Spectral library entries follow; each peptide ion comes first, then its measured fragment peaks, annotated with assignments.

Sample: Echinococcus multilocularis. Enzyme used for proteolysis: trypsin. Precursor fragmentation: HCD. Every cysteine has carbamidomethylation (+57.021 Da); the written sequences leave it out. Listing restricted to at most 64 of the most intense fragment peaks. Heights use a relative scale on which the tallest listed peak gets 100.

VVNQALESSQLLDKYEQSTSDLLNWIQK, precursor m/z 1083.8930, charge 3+
226.082	31	?
240.134	8	?
242.150	13	internal QL
243.109	100	internal NQ
257.161	28	y2-H2O
258.144	45	y2-NH3
273.135	8	?
275.171	37	y2
297.120	20	?
301.127	12	?
302.637	11	?
303.129	9	internal SSQ
313.187	35	b3
314.144	60	internal NQA
330.213	24	?
342.172	15	?
388.257	40	y3
396.189	15	?
410.203	9	?
413.214	29	internal VNQA
416.215	11	internal SSQL
427.230	18	internal NQAL
441.253	18	b4
467.268	11	?
478.229	13	?
495.254	15	b5-NH3
509.272	9	?
512.284	42	b5
526.303	13	?
545.255	8	?
556.273	10	?
574.335	41	y4
580.343	8	?
608.338	9	b6-NH3
625.374	11	b6
638.315	8	?
655.351	10	?
658.334	9	?
688.378	53	y5
729.363	10	?
745.389	17	?
754.414	11	b7
801.464	31	y6
914.548	32	y7
918.450	8	y15-NH3 2+
926.971	8	y15 2+
927.469	11	y15 2+ M+1
1029.572	20	y8
1030.562	11	?
1116.600	33	y9
1217.650	25	y10
1248.646	23	y21 2+
1304.676	40	y11
1313.167	14	y22 2+
1369.711	16	y23 2+
1405.223	13	y24 2+
1406.193	9	?
1415.718	15	y12-NH3
1432.743	13	y12
1433.726	8	?
1526.745	9	?
1561.782	17	y13
1724.845	17	y14
1725.870	12	?
Probability: 99%

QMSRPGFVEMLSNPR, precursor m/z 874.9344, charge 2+
129.103	12	?
130.086	4	?
140.082	9	?
147.113	7	?
157.108	5	y1-H2O
158.093	8	y1-NH3
167.081	13	?
171.149	10	?
175.119	18	y1
184.108	14	?
202.119	7	?
212.139	7	?
216.191	10	?
216.218	5	?
218.150	5	?
227.114	16	?
232.111	14	a2
242.096	5	b2-H2O
255.145	56	y2-NH3
260.107	8	b2
272.172	33	y2
294.182	5	?
302.150	5	internal PGF
302.646	7	?
316.096	4	?
329.128	5	b3-H2O
369.188	12	y3-NH3
386.217	6	y3
428.287	10	?
468.201	10	?
473.246	11	y4
475.245	7	a4
485.228	6	b4-H2O
486.213	17	b4-NH3
503.239	29	b4
516.753	5	b9 2+
530.239	6	?
586.332	7	y5
623.814	8	y11 2+
717.372	27	y6
745.378	5	y13 2+
755.389	9	?
846.415	16	y7
853.445	6	?
857.414	18	?
859.921	5	?
865.928	73	p-H2O 2+
866.424	100	p-NH3 2+
945.478	14	y8
1004.489	5	?
1015.465	5	b9-NH3
1032.491	22	b9
1092.547	6	y9
1149.577	8	y10
1163.525	8	b10
1219.591	15	?
1246.625	83	y11
1276.628	8	b11
1363.649	5	b12
1449.678	9	?
1460.657	7	b13-NH3
1472.745	10	y13-NH3
1477.699	19	b13
1478.683	12	?
Probability: 99%

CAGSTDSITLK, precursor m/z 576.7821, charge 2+
81.782	3	?
84.081	13	imm(K-NH3)
85.779	3	?
86.097	24	imm(L/I)
102.055	9	?
110.071	9	?
113.072	19	?
114.056	4	?
116.017	5	?
120.080	3	?
129.103	29	y1-H2O
130.087	13	y1-NH3
133.043	47	a1
136.076	9	?
141.066	28	?
143.118	18	?
144.012	4	?
147.113	28	y1
159.059	13	?
159.075	4	?
161.038	6	?
166.062	5	?
171.113	7	?
175.078	3	?
175.119	15	?
186.070	4	?
187.053	25	?
204.080	100	a2
204.102	5	?
215.048	7	?
215.925	35	?
229.082	4	?
232.075	38	b2
260.197	9	y2
272.069	4	?
285.134	9	?
289.096	19	b3
302.656	19	?
361.245	28	y3
365.847	4	?
390.251	3	?
426.734	5	?
474.330	6	y4
500.394	4	?
561.362	14	y5
567.787	9	?
599.529	3	?
626.283	5	?
644.294	5	?
661.224	4	b7-H2O
676.389	7	y6
691.504	4	?
723.375	12	?
777.432	9	y7
778.455	4	?
852.440	5	?
864.461	9	y8
921.492	41	y9
992.530	7	y10
1011.122	5	?
Probability: 99%